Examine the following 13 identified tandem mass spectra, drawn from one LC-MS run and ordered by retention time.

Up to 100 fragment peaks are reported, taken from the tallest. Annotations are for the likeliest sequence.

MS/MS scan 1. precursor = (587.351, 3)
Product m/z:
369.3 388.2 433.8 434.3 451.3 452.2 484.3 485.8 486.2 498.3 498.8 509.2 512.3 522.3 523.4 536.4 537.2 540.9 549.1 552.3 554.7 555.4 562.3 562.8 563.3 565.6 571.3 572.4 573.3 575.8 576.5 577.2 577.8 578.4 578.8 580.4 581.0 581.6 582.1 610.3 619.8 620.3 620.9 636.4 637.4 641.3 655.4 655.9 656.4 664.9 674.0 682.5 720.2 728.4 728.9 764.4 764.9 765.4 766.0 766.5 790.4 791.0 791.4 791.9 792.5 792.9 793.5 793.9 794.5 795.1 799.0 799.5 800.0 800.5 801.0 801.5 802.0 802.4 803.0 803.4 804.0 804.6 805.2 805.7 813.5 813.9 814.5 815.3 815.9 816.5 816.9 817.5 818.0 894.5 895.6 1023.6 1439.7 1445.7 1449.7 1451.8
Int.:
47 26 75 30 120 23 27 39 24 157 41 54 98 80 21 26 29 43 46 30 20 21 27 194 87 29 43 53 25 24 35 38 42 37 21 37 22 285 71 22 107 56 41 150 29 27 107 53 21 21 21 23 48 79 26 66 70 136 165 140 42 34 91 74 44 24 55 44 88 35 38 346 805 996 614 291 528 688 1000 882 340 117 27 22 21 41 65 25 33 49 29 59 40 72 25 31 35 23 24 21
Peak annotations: 451.3 y1; 452.2 y1 isotope; 498.3 b3(2+); 512.3 y6(2+); 522.3 y2; 523.4 y2 isotope; 562.8 b4(2+); 581.6 prec-18(3+); 619.8 b5(2+); 636.4 y3; 637.4 y3 isotope; 655.4 b6(2+); 765.4 y4; 894.5 y5; 895.6 y5 isotope; 1023.6 y6
Putative peptide: (+304.21)-K(+304.21)EEENAK(+304.21)
Probability: 0.90
Molecular formula: C58[13C]21H133N13[15N]6O24
Neutral mass: 1759.031 Da
Stretches of unproven order: none

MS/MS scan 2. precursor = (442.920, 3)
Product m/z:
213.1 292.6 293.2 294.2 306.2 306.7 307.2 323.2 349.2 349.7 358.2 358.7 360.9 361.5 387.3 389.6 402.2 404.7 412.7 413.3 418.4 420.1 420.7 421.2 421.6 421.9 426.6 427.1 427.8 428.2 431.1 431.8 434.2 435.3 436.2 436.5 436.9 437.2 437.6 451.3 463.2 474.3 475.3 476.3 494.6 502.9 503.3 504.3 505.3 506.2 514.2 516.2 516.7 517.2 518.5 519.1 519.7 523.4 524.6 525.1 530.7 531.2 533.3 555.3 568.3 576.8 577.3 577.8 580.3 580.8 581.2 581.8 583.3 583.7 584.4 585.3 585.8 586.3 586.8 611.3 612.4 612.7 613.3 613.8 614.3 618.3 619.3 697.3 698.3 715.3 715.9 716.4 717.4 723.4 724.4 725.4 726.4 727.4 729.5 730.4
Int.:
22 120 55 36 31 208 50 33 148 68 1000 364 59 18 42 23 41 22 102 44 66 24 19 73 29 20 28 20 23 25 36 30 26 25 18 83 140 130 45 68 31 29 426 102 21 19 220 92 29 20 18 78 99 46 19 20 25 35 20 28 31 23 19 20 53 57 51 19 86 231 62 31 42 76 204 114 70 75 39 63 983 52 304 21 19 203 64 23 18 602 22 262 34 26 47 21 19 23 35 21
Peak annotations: 306.7 b3(2+); 349.2 y6-18(2+); 358.2 y6(2+); 402.2 y3; 412.7 b5(2+); 436.9 prec-18(3+); 475.3 b2; 476.3 b2 isotope; 503.3 y4; 504.3 y4 isotope; 584.4 a3; 612.4 b3; 618.3 y5; 619.3 y5 isotope; 715.3 y6
Putative peptide: (+304.21)-LGHPDTLNR
Probability: 0.99
Molecular formula: C51[13C]7H96N16[15N]2O17
Organism: Macaca mulatta
Neutral mass: 1325.738 Da
Stretches of unproven order: L1-G2, L7-R9

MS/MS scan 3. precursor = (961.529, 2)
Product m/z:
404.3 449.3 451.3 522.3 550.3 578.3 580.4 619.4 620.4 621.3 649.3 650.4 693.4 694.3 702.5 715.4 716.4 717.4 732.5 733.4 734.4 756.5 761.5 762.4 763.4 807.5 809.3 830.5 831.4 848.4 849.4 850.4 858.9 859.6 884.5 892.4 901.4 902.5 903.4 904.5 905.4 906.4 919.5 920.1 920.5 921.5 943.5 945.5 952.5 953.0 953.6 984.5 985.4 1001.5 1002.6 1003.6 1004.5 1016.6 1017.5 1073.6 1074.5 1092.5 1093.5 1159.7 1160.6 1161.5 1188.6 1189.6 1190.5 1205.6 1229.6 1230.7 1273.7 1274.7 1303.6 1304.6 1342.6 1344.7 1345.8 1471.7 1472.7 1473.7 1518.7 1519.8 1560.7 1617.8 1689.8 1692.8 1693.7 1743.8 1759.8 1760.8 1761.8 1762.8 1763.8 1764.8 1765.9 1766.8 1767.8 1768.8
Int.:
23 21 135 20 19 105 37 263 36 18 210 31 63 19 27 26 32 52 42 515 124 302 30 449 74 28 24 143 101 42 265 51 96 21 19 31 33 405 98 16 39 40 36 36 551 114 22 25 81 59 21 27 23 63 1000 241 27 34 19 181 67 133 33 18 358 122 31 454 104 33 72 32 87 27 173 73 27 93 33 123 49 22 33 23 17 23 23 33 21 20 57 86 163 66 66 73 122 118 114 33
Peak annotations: 449.3 b2; 451.3 y1; 522.3 y2; 550.3 a3; 578.3 b3; 619.4 y3; 620.4 y3 isotope; 649.3 b4; 650.4 b4 isotope; 715.4 y4-18; 716.4 y4-17; 733.4 y4; 762.4 b5; 763.4 b5 isotope; 830.5 y5-18; 848.4 y5; 849.4 b6; 850.4 b6 isotope; 892.4 a7; 902.5 b7-18; 903.4 b7-18 isotope; 905.4 y6; 920.5 b7; 921.5 b7 isotope; 952.5 prec-18(2+); 984.5 y7-18; 1002.6 y7; 1003.6 y7 isotope; 1017.5 b8; 1073.6 y8; 1074.5 b9; 1160.6 y9; 1161.5 y9 isotope; 1189.6 b10; 1190.5 b10 isotope; 1273.7 y10; 1274.7 y10 isotope; 1303.6 b11; 1304.6 b11 isotope; 1344.7 y11; 1345.8 y11 isotope; 1471.7 b13; 1472.7 b13 isotope
Putative peptide: (+304.21)-GSEAISAPGDNPAK(+304.21)
Probability: 0.99
Molecular formula: C70[13C]14H138N18[15N]4O28
Neutral mass: 1921.043 Da
Stretches of unproven order: G1-S2

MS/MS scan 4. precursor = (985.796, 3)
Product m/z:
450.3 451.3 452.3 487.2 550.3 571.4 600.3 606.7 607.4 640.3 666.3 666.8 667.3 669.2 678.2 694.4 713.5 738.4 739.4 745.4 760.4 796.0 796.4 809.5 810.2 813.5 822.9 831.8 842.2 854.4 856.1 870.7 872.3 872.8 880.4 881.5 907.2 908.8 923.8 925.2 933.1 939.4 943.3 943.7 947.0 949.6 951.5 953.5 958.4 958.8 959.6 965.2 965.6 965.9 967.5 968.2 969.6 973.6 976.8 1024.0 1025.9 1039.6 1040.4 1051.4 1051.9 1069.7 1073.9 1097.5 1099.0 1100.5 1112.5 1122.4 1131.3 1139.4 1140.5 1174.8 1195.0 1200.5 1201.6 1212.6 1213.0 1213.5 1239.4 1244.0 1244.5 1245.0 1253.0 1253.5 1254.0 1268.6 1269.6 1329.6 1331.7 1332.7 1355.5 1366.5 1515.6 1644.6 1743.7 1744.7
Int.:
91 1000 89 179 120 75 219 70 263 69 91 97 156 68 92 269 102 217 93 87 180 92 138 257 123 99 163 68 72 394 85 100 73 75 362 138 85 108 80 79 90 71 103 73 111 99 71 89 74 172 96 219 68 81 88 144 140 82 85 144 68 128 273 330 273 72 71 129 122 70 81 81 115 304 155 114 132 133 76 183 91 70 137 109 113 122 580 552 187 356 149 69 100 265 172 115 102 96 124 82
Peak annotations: 451.3 y1; 452.3 y1 isotope; 550.3 y2; 606.7 y8(2+); 607.4 y3; 667.3 b4; 669.2 b11-18(2+); 678.2 b11(2+); 694.4 y4; 738.4 b5; 739.4 b5 isotope; 809.5 b6; 822.9 b13(2+); 854.4 y5; 872.3 b14(2+); 880.4 b7; 881.5 b7 isotope; 908.8 y13(2+); 958.4 y14(2+); 965.6 y6-18; 1040.4 b8; 1051.4 b17(2+); 1073.9 y16(2+); 1097.5 y7; 1100.5 y17-18(2+); 1122.4 b18-18(2+); 1131.3 b18(2+); 1139.4 b9; 1140.5 b9 isotope; 1212.6 y8; 1244.0 b21-18(2+); 1253.0 b21(2+); 1268.6 b10; 1269.6 b10 isotope; 1355.5 b11; 1515.6 b12; 1644.6 b13
Putative peptide: (+304.21)-ASGFAAAC(+57.02)VESC(+57.02)EVDNEC(+57.02)SGVK(+304.21)
Probability: 0.99
Molecular formula: C109[13C]14H197N29[15N]4O44S3
Neutral mass: 2954.366 Da
Stretches of unproven order: A1-F4, N16-E17

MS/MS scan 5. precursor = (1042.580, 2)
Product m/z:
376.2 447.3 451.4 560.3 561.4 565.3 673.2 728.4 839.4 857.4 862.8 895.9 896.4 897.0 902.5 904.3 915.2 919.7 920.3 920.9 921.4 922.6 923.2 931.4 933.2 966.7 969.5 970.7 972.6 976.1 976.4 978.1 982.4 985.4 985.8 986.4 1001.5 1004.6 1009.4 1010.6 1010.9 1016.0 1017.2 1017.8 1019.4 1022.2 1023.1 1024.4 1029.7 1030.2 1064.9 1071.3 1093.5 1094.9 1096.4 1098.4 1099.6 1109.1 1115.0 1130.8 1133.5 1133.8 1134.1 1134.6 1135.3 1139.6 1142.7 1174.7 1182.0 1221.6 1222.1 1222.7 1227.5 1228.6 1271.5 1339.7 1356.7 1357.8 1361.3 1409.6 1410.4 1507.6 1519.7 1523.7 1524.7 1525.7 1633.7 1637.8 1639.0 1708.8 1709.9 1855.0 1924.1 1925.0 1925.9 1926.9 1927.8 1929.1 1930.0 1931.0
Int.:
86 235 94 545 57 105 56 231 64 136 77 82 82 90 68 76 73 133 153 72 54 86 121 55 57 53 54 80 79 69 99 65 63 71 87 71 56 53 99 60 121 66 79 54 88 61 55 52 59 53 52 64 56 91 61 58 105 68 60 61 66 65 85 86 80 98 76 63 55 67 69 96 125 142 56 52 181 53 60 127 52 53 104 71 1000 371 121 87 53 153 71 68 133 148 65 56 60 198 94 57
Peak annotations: 376.2 b1; 447.3 b2; 451.4 y1; 560.3 b3; 561.4 b3 isotope; 565.3 y2; 728.4 y3 or b5; 857.4 y4; 969.5 y5-17; 985.4 b7; 1099.6 y6; 1227.5 b9; 1228.6 y7; 1356.7 y8 or b10; 1409.6 y9-18; 1410.4 y9-18 isotope; 1519.7 b11; 1524.7 y10; 1525.7 y10 isotope; 1633.7 b12; 1637.8 y11; 1639.0 y11 isotope; 1708.8 y12; 1709.9 y12 isotope
Putative peptide: (+304.21)-AALPAQELEEYNK(+304.21)
Probability: 0.99
Molecular formula: C81[13C]14H152N18[15N]4O29
Neutral mass: 2083.145 Da
Stretches of unproven order: P4-Q6, L8-E9, E10-Y11

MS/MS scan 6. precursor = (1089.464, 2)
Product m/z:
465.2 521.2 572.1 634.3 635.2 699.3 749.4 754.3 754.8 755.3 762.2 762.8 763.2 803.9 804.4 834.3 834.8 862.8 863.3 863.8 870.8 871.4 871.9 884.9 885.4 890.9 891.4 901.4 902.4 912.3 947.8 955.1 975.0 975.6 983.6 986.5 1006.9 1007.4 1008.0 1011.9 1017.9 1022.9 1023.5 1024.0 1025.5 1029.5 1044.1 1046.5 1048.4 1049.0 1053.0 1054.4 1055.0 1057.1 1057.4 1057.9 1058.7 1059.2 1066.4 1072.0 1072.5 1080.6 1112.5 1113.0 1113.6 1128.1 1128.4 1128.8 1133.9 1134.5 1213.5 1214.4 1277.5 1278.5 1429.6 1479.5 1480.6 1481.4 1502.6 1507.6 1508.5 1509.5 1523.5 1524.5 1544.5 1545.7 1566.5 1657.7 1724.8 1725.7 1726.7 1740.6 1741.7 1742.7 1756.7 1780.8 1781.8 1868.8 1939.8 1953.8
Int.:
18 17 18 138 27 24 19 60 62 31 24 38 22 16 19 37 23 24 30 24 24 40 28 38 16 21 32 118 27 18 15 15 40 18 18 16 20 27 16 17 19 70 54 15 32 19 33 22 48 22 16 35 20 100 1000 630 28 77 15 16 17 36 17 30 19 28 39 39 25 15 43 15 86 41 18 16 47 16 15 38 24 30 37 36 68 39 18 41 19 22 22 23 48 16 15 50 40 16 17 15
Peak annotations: 521.2 y4; 634.3 y5; 635.2 y5 isotope; 699.3 b3; 901.4 b5; 902.4 b5 isotope; 1048.4 b6; 1080.6 prec-18(2+); 1277.5 y10; 1278.5 y10 isotope; 1429.6 b9; 1544.5 b10; 1545.7 b10 isotope; 1657.7 b11
Putative peptide: (+304.21)-C(+57.02)FSSDFM(+15.99)AYDIAC(+57.02)DR
Probability: 0.90
Molecular formula: C86[13C]7H137N21[15N]2O31S3
Neutral mass: 2176.913 Da
Stretches of unproven order: C1-S3, S4-D5, M7-Y9, A12-R15

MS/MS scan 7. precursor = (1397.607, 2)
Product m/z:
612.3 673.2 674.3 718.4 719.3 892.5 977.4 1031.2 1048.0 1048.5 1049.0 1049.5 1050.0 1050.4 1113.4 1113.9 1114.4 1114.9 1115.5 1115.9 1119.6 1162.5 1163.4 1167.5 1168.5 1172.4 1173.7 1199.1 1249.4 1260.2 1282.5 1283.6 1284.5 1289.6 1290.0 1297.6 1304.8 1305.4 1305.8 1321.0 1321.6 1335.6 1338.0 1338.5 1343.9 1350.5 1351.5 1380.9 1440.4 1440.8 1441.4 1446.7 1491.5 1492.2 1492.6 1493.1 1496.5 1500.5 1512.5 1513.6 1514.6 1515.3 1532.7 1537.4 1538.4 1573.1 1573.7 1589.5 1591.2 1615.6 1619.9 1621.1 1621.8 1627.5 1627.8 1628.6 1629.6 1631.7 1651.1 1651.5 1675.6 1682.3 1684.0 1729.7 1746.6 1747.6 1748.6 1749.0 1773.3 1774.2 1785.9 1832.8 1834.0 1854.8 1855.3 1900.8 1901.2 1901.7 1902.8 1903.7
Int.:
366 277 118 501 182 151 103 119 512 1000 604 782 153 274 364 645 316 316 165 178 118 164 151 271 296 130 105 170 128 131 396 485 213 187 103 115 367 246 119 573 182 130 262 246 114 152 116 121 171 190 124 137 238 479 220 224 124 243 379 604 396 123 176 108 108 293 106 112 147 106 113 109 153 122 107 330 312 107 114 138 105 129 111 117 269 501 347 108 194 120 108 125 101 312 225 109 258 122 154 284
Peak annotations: 718.4 y6; 719.3 y6 isotope; 892.5 b6; 1048.5 y9; 1167.5 b8; 1282.5 b9; 1512.5 y12; 1627.5 y13; 1631.7 b11; 1746.6 b12
Putative peptide: (+304.21)-GSWGTVC(+57.02)DDYWDTNDANVVC(+57.02)R
Probability: 0.90
Molecular formula: C112[13C]7H173N31[15N]2O41S2
Neutral mass: 2793.199 Da
Stretches of unproven order: G1-V6, C7-D8, Y10-W11, T13-D15, A16-R21

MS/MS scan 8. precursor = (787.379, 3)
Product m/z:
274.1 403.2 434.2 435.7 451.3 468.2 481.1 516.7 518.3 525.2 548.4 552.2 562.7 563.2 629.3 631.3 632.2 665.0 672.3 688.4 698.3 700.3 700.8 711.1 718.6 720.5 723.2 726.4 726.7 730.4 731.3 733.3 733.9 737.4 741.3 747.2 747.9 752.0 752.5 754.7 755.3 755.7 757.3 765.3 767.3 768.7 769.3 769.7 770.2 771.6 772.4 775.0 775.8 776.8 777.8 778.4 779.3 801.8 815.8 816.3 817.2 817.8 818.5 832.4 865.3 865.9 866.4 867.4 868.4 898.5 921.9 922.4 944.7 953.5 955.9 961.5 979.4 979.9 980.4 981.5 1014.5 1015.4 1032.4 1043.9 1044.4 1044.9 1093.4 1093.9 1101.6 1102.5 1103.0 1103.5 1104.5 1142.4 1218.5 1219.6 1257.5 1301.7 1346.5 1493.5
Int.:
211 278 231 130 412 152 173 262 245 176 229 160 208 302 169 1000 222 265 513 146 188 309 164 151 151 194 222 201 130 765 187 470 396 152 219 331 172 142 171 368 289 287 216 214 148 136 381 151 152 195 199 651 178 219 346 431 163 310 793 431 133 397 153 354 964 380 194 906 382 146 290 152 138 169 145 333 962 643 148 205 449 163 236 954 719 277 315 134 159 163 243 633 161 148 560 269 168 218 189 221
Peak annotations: 274.1 y2; 403.2 y3; 434.2 y7(2+); 468.2 b1; 518.3 y4; 525.2 b2; 629.3 y10(2+); 631.3 y5; 632.2 y5 isotope; 665.0 y11(2+) or b9-18(2+); 672.3 b3; 700.3 y12(2+); 730.4 y6; 731.3 y6 isotope; 747.2 b10(2+); 815.8 b11(2+); 832.4 b4; 865.3 b12(2+); 867.4 y7; 868.4 y7 isotope; 921.9 b13(2+); 961.5 b5; 979.4 b14(2+); 1014.5 y8; 1015.4 y8 isotope; 1032.4 b6; 1043.9 b15(2+); 1093.4 b16(2+); 1103.5 b7; 1104.5 b7 isotope; 1218.5 b8; 1219.6 b8 isotope; 1346.5 b9; 1493.5 b10
Putative peptide: (+304.21)-YGFC(+57.02)EAADQFHVLDEVR
Probability: 0.99
Molecular formula: C99[13C]7H155N25[15N]2O32S
Organism: Macaca mulatta
Neutral mass: 2359.115 Da
Stretches of unproven order: none

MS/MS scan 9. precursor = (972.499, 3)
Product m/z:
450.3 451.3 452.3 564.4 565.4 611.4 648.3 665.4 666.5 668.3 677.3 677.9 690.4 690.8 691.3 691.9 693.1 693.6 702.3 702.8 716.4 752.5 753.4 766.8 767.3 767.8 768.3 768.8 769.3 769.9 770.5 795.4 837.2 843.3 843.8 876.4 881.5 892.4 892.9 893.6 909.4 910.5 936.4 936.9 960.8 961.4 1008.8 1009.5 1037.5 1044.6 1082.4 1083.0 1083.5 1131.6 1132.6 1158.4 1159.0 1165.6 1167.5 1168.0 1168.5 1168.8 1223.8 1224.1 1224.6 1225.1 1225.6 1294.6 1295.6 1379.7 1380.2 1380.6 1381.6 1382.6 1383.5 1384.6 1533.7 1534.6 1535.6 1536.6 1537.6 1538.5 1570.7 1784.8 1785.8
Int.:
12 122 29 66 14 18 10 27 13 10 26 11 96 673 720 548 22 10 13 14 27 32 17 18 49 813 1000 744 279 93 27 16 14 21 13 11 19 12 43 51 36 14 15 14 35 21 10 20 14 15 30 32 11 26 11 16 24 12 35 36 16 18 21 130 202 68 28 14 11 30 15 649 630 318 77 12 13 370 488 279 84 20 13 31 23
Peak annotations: 451.3 y1; 452.3 y1 isotope; 564.4 y2; 565.4 y2 isotope; 665.4 y3; 666.5 y3 isotope; 752.5 y4; 753.4 y4 isotope; 843.3 b12(2+); 892.9 b13(2+); 909.4 b5; 910.5 b5 isotope; 1082.4 b16(2+); 1131.6 y7; 1132.6 y7 isotope; 1167.5 b18-18(2+); 1224.1 b19-18(2+); 1784.8 b13; 1785.8 b13 isotope
Putative peptide: (+304.21)-VYDQVGAQEFEDVSYESTLK(+304.21)
Probability: 0.90
Molecular formula: C118[13C]14H201N25[15N]4O44
Neutral mass: 2914.475 Da
Stretches of unproven order: V1-V5, G6-D12, S14-E16

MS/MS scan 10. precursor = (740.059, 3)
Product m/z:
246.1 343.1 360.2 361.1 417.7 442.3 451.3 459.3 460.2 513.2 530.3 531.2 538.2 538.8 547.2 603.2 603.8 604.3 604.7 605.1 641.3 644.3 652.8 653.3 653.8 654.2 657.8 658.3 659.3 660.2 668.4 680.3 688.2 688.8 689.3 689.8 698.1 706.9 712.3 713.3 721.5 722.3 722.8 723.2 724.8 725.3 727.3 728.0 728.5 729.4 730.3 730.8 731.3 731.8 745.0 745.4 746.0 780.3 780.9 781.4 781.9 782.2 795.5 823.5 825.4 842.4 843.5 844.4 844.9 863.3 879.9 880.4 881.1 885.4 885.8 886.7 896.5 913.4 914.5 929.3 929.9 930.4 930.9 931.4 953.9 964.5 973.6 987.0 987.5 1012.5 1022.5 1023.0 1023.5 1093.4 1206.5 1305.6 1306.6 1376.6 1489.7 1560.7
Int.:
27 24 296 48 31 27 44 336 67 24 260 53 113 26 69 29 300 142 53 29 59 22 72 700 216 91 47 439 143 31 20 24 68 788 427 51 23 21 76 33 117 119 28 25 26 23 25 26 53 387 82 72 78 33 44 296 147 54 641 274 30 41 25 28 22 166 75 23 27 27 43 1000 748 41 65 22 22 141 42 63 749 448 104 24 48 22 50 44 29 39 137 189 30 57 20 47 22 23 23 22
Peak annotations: 246.1 y2; 343.1 y3-17; 360.2 y3; 361.1 y3 isotope; 459.3 y4; 460.2 y4 isotope; 513.2 y5-17; 530.3 y5; 603.8 b8(2+); 641.3 y6-17; 653.3 b9(2+); 658.3 y6; 688.8 b10(2+); 712.3 y7-17; 713.3 y7-17 isotope; 729.4 y7; 730.3 y7 isotope; 745.4 b11(2+); 780.9 b12(2+); 842.4 y8; 843.5 y8 isotope; 844.9 b13(2+); 863.3 b5; 880.4 b14(2+); 896.5 y9-17; 913.4 y9; 914.5 y9 isotope; 929.9 b15(2+); 964.5 b6; 987.0 b16(2+); 1012.5 y10; 1023.0 b17(2+); 1093.4 b7; 1206.5 b8; 1305.6 b9; 1306.6 b9 isotope; 1376.6 b10; 1489.7 b11; 1560.7 b12
Putative peptide: (+304.21)-NEEDATELVALAQAVNAR
Probability: 0.99
Molecular formula: C87[13C]7H157N25[15N]2O34
Neutral mass: 2217.155 Da
Stretches of unproven order: N1-A5

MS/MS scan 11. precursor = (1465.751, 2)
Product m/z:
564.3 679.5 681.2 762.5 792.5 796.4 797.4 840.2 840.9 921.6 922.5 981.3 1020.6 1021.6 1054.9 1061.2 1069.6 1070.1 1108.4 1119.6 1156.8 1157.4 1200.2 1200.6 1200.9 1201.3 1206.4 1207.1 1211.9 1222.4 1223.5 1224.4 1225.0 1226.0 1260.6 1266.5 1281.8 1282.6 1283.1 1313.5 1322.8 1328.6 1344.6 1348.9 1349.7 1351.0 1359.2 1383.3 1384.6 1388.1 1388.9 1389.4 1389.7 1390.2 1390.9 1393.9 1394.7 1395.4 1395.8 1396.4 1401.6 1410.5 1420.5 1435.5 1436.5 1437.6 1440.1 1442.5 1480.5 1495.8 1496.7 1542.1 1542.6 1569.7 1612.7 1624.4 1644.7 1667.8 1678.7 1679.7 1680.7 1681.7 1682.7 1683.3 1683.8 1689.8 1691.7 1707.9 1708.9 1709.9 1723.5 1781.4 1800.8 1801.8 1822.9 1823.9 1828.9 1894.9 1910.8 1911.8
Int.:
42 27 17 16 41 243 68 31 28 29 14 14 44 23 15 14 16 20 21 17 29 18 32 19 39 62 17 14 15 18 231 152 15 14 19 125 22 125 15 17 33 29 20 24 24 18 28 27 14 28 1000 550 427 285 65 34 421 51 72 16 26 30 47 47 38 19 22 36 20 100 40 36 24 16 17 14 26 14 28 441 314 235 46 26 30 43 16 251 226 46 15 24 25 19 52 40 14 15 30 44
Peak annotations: 564.3 y2; 792.5 y4; 796.4 b4; 797.4 b4 isotope; 921.6 y5; 922.5 y5 isotope; 1020.6 y6; 1021.6 y6 isotope; 1108.4 b7; 1119.6 y7; 1223.5 b8; 1224.4 b8 isotope; 1435.5 b10; 1436.5 b10 isotope; 1495.8 y10; 1496.7 y10 isotope; 1689.8 y12-18; 1707.9 y12; 1708.9 y12 isotope; 1822.9 y13; 1823.9 y13 isotope; 1910.8 b14
Putative peptide: (+304.21)-DFNDPSQDPDFTQVVELDLK(+304.21)
Probability: 0.90
Molecular formula: C118[13C]14H202N26[15N]4O44
Neutral mass: 2929.487 Da
Stretches of unproven order: D1-D4, P5-Q7, P9-D10, F11-Q13, L17-D18, L19-K20

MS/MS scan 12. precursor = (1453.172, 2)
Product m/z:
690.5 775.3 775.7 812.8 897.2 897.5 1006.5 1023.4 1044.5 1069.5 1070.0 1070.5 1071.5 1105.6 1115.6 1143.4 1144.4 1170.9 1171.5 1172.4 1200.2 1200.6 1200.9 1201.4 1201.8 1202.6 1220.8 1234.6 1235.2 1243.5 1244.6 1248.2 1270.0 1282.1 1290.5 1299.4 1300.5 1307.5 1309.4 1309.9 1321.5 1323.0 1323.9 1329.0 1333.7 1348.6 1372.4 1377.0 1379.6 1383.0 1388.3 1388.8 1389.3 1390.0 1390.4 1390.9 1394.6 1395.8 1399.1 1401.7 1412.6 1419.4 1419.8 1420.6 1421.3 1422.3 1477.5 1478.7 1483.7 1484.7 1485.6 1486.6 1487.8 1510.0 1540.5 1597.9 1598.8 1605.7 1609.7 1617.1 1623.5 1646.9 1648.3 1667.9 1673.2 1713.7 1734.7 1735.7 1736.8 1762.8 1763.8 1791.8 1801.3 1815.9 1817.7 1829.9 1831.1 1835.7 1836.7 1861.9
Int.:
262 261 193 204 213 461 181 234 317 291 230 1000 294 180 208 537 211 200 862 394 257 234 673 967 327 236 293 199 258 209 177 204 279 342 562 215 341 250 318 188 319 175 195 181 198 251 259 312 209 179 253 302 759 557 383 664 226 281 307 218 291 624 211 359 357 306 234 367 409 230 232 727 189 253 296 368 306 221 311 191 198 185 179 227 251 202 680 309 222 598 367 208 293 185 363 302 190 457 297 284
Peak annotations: 775.3 y6; 1044.5 b6; 1070.5 y9; 1071.5 y9 isotope; 1143.4 b7; 1144.4 b7 isotope; 1171.5 y10; 1172.4 y10 isotope; 1290.5 b8; 1300.5 y11; 1419.4 b9; 1486.6 y12; 1605.7 b10; 1734.7 b11; 1735.7 b11 isotope; 1762.8 y14; 1763.8 y14 isotope; 1817.7 b12-18; 1835.7 b12; 1836.7 b12 isotope; 1861.9 y15
Putative peptide: (+304.21)-TSEC(+57.02)DFVFEWETPVVC(+57.02)PDEVR
Probability: 0.90
Molecular formula: C122[13C]7H190N28[15N]2O42S2
Neutral mass: 2904.329 Da
Stretches of unproven order: T1-F6, P13-V15, C16-R21

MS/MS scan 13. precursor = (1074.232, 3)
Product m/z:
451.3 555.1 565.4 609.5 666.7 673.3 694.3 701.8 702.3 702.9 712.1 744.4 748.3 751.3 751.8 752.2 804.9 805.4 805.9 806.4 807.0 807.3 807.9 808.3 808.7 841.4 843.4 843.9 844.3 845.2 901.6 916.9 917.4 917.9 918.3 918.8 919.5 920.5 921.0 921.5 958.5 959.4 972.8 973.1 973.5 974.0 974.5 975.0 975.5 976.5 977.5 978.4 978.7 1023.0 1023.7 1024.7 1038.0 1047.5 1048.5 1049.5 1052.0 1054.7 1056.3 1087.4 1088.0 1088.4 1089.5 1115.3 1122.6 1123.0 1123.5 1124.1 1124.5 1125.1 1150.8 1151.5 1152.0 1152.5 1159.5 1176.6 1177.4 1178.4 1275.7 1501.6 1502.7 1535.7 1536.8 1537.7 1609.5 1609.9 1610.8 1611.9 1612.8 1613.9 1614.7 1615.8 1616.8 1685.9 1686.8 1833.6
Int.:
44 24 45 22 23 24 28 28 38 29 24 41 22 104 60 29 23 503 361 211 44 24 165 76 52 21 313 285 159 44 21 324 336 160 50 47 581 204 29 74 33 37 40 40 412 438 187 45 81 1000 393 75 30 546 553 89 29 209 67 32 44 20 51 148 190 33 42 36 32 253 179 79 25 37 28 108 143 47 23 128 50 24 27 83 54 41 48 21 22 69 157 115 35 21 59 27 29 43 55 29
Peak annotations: 451.3 y1; 565.4 y2; 694.3 y3; 748.3 b4; 751.3 b11(2+); 805.4 y4-17; 807.9 b12(2+); 843.4 b13(2+); 917.4 b14(2+); 919.5 y5; 920.5 y5 isotope; 958.5 y6-18; 974.0 b15(2+); 976.5 y6; 977.5 y6 isotope; 1023.0 b16(2+); 1047.5 y7; 1048.5 y7 isotope; 1088.0 b17(2+); 1089.5 b7; 1123.0 b18(2+); 1152.0 b19(2+); 1176.6 y8; 1177.4 y8 isotope; 1275.7 y9; 1501.6 b11; 1502.7 b11 isotope; 1535.7 y11; 1536.8 y11 isotope; 1614.7 b12; 1615.8 b12 isotope; 1685.9 b13; 1686.8 b13 isotope
Putative peptide: (+304.21)-EAQDPEDEIAVLAFLVEAGPQENK(+304.21)
Probability: 0.99
Molecular formula: C130[13C]14H228N30[15N]4O48
Neutral mass: 3219.674 Da
Stretches of unproven order: E1-D4, P5-D7, E8-V11, P20-Q21

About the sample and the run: The sample derives from Macaca mulatta. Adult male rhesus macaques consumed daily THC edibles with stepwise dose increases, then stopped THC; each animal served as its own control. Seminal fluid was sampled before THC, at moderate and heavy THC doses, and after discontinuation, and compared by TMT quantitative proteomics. Conditions of this sample: run type: fraction series; material: seminal fluid; mixed conditions: pre-THC, moderate THC, heavy THC and post-discontinuation samples plus pooled reference. Digestion of the proteins employed trypsin. MS/MS acquired on Orbitrap Fusion. Fragments were measured at unit resolution, so match them within 0.5 m/z.